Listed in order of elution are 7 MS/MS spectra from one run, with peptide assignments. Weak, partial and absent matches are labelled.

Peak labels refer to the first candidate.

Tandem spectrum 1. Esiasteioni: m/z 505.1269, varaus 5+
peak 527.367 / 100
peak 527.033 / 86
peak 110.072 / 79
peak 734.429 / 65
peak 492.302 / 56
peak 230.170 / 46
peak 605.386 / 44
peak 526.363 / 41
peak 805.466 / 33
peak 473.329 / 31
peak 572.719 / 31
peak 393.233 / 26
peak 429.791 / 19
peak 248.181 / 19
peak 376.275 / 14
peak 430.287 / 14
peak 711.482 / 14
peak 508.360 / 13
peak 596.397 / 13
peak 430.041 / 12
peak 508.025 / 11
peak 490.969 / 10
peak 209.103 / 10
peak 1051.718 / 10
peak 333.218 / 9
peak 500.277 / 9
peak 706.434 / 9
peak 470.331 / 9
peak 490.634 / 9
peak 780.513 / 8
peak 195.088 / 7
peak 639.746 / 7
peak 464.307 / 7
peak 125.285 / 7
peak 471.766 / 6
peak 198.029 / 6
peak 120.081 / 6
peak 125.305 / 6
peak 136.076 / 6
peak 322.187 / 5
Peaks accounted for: [(376.28, "y1 +K[TMT6plex]"), (473.33, "y2 +P"), (1051.72, "y7"), (526.36, "y7++"), (470.33, "y8+++ +K[TMT6plex]"), (508.03, "y9+++ +L"), (527.03, "y10+++ +G"), (572.72, "y11+++ +H"), (596.40, "y12+++ +A"), (393.23, "b1 +[TMT6plex]-Y"), (492.30, "b2 +V"), (605.39, "b3 +L"), (734.43, "b4 +E"), (805.47, "b5 +A"), (471.77, "b6++ +H"), (500.28, "b7++ +G"), (490.63, "b9+++ +LK[TMT6plex]"), (464.31, "a2"), (706.43, "a4"), (195.09, "internal-HG"), (209.10, "internal-AH"), (110.07, "immonium H"), (136.08, "immonium Y"), (230.17, "cleaved tag"), (490.97, "b9+++ iso1"), (508.36, "y9+++ iso1"), (527.37, "y10+++ iso1")]
Matches:
#1 [TMT6plex]-YVLEAHGLK[TMT6plex]PIVLRPK[TMT6plex] at M+1	very strong

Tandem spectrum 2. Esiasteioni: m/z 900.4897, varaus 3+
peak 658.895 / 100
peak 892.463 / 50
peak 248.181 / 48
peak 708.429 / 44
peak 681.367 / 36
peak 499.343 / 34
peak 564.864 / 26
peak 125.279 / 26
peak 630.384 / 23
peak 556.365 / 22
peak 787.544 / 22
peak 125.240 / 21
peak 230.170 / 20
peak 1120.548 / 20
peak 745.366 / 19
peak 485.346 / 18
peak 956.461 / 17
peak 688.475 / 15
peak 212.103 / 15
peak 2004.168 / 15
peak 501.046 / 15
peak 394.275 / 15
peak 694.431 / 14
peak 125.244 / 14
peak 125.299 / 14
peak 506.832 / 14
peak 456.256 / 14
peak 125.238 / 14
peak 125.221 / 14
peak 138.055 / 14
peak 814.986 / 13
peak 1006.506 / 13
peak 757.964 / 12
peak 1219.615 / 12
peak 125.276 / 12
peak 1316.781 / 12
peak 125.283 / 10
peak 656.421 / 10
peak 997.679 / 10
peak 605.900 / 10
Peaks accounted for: [(212.10, "y3++ +TM[Oxidation]R"), (745.37, "y7"), (956.46, "y9 +PN"), (688.48, "b2 +[TMT6plex]-TK[TMT6plex]"), (787.54, "b3 +V"), (394.28, "b3++"), (997.68, "b5 +PI"), (499.34, "b5++"), (564.86, "b6++ +M"), (630.38, "b7++ +M"), (1316.78, "b8 +G"), (658.90, "b8++"), (708.43, "b9++ +V"), (757.96, "b10++ +V"), (814.99, "b11++ +N"), (456.26, "y4-CH4SO"), (681.37, "y7-CH4SO"), (892.46, "y9-CH4SO"), (1006.51, "y10-CH4SO"), (1120.55, "y11-CH4SO"), (1219.62, "y12-CH4SO"), (230.17, "cleaved tag")]
Matches:
#1 [TMT6plex]-TK[TMT6plex]VPIMMGVVNNPNPGAPTM[Oxidation]R at M+1	moderate
#2 [TMT6plex]-TK[TMT6plex]VPIMMGVVNNPNP[Oxidation]GAPTMR at M+1	very weak
#3 [TMT6plex]-TK[TMT6plex]VPIMMGVVNN[Deamidated]PNPGAPTM[Oxidation]R	very weak

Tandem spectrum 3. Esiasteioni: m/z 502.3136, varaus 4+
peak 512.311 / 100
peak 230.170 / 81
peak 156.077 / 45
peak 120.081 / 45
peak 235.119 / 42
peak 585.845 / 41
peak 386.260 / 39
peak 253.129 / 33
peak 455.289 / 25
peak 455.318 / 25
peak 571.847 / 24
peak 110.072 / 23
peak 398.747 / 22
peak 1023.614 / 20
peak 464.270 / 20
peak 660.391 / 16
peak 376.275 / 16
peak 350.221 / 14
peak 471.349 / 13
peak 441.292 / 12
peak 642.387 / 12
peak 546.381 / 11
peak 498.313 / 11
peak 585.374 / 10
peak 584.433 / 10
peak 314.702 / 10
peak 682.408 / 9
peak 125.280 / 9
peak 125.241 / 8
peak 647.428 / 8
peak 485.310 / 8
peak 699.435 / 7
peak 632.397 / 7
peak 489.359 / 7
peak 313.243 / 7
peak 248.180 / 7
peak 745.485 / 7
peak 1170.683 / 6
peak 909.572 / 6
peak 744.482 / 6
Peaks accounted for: [(156.08, "y1 +H"), (253.13, "y2 +P"), (314.70, "b3++ +[TMT6plex]-RIE"), (699.44, "b4 +A"), (350.22, "b4++"), (398.75, "b5++ +P"), (909.57, "b6 +L"), (455.29, "b6++"), (1023.61, "b7 +N"), (512.31, "b7++"), (1170.68, "b8 +F"), (585.85, "b8++"), (642.39, "b9++ +L"), (585.37, "b11+++ +IK[TMT6plex]"), (235.12, "y2-H2O"), (682.41, "b4-NH3"), (455.32, "internal-K[TMT6plex]P"), (471.35, "internal-IK[TMT6plex]"), (584.43, "internal-LIK[TMT6plex]"), (110.07, "immonium H"), (120.08, "immonium F"), (230.17, "cleaved tag")]
Matches:
#1 [TMT6plex]-RIEAPLNFLIK[TMT6plex]PH	very strong

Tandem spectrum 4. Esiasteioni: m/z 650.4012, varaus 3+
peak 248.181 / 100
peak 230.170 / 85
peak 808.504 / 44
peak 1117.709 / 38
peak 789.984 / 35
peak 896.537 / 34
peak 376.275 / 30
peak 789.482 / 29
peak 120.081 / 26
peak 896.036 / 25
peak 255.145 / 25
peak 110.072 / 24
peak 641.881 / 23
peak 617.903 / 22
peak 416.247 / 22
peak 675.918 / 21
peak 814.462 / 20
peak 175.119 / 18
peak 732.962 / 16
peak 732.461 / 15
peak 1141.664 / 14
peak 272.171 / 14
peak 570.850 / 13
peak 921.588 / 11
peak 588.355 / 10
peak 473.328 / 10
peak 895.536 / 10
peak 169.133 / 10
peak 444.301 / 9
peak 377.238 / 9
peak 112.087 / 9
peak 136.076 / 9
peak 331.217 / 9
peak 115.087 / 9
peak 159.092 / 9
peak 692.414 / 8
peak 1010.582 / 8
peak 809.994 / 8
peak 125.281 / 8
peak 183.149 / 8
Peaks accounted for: [(175.12, "y1 +R"), (272.17, "y2 +P"), (808.50, "y7"), (921.59, "y8 +L"), (1117.71, "y10 +PV"), (331.22, "b1 +[TMT6plex]-T"), (444.30, "b2 +L"), (588.36, "b4 +GS"), (416.25, "b6++ +SR"), (570.85, "b9++ +PVL"), (675.92, "b11++ +PL"), (732.46, "b12++ +L"), (789.48, "b13++ +N"), (255.15, "y2-NH3"), (814.46, "b6-NH3"), (1010.58, "b8-NH3"), (473.33, "a3"), (112.09, "immonium R-NH3"), (230.17, "cleaved tag"), (732.96, "b12++ iso1"), (789.98, "b13++ iso1")]
Matches:
#1 [TMT6plex]-TLGSSRPVLPLLNVPR at M+1	very strong

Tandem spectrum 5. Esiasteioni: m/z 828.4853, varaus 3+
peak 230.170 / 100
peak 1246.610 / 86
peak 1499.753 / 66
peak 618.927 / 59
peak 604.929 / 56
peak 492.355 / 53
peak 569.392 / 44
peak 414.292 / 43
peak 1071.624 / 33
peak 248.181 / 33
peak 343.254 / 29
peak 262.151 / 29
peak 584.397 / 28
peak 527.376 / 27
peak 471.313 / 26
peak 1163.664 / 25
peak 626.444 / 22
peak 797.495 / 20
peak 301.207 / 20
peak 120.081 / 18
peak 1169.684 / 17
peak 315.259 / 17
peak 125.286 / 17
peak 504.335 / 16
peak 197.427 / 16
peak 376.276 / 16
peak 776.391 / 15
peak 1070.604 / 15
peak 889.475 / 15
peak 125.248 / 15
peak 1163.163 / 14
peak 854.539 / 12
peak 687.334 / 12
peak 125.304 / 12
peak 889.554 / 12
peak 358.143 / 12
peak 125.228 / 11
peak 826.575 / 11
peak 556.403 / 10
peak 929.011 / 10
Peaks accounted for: [(262.15, "y2 +SR"), (776.39, "y7"), (889.48, "y8 +I"), (1246.61, "y11 +PME"), (1499.75, "y14 +PGV"), (929.01, "y15++ +K[TMT6plex]"), (1070.60, "y18++ +AIV"), (343.25, "b1 +[TMT6plex]-I"), (414.29, "b2 +A"), (527.38, "b3 +I"), (626.44, "b4 +V"), (492.36, "b5++ +K[TMT6plex]"), (569.39, "b7++ +PG"), (618.93, "b8++ +V"), (797.50, "b11++ +PME"), (889.55, "b13++ +IA"), (315.26, "a1"), (358.14, "internal-PME"), (230.17, "cleaved tag")]
Matches:
#1 [TMT6plex]-IAIVK[TMT6plex]PGVPMEIALNSESR at M+1	very strong

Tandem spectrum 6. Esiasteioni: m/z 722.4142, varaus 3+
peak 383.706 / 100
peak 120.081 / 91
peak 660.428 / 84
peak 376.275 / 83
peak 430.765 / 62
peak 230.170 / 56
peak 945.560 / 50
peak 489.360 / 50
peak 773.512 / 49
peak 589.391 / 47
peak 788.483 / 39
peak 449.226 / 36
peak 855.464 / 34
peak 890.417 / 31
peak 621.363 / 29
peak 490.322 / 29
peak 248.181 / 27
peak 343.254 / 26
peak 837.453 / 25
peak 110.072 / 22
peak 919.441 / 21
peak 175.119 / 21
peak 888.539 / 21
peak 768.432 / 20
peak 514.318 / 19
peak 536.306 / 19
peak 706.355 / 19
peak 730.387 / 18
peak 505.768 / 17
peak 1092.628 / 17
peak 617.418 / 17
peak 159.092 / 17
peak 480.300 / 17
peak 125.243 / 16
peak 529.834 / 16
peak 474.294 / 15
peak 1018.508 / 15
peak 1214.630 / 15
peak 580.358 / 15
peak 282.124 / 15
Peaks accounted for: [(376.28, "y1 +K[TMT6plex]"), (489.36, "y2 +L"), (617.42, "y3 +Q"), (788.48, "y5 +GN"), (343.25, "b1 +[TMT6plex]-L"), (490.32, "b2 +F"), (589.39, "b3 +V"), (660.43, "b4 +A"), (773.51, "b5 +L"), (120.08, "immonium F"), (230.17, "cleaved tag")]
Matches:
#1 [TMT6plex]-LFVALNGFQSAGNQLK[TMT6plex]	strong

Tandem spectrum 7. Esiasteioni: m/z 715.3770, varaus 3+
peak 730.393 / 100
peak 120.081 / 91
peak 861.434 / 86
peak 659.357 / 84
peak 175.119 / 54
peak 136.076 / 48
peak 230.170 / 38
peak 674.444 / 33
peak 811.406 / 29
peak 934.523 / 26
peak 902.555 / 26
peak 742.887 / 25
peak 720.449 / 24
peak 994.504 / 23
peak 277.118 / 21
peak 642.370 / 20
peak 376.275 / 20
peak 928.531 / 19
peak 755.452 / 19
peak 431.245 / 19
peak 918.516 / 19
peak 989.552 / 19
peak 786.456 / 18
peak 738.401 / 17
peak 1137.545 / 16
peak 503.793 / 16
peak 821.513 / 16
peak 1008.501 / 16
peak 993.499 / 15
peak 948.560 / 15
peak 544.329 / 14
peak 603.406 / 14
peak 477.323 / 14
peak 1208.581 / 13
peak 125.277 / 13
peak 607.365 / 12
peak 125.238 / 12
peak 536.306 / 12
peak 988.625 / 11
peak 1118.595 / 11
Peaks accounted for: [(175.12, "y1 +R"), (503.79, "y8++"), (742.89, "y12++"), (431.25, "b2 +[TMT6plex]-SN"), (544.33, "b3 +I"), (659.36, "b4 +D"), (730.39, "b5 +A"), (861.43, "b6 +M"), (1008.50, "b7 +F"), (1137.55, "b8 +E"), (1208.58, "b9 +A"), (642.37, "y5-NH3"), (755.45, "y6-NH3"), (918.52, "y7-NH3"), (989.55, "y8-NH3"), (1118.60, "y9-NH3"), (277.12, "internal-FE"), (120.08, "immonium F"), (136.08, "immonium Y"), (230.17, "cleaved tag")]
Matches:
#1 [TMT6plex]-SNIDAMFEAYITNLRR at M+1	very strong

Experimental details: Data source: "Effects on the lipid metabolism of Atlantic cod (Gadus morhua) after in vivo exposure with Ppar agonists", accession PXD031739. Source organism: Gadus morhua. The sample: material: liver. Digestion: trypsin. Which instrument and fragmentation? Q Exactive and HCD.